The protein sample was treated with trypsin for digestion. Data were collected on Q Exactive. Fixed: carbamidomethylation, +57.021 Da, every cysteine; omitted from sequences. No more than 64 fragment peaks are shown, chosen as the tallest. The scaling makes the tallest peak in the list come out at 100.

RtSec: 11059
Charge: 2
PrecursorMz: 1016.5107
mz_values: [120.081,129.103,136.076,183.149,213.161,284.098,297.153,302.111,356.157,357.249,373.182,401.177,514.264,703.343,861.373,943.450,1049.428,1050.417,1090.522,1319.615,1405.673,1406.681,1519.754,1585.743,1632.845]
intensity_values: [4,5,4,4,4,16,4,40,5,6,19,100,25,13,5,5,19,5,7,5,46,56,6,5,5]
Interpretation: (carb)-GSNVLLPFAFHCTGMPIK (uncertain, 40%)
Neutral mass: 2031.007 Da
What each peak is:
357.249	y3
943.450	y8
1090.522	y9
1405.673	y12
703.343	y12²⁺
302.111	b3
401.177	b4
514.264	b5
129.103	y1-H2O
284.098	b3-H2O
373.182	a4
213.161	internal VL
120.081	immonium F
1406.681	y12 13C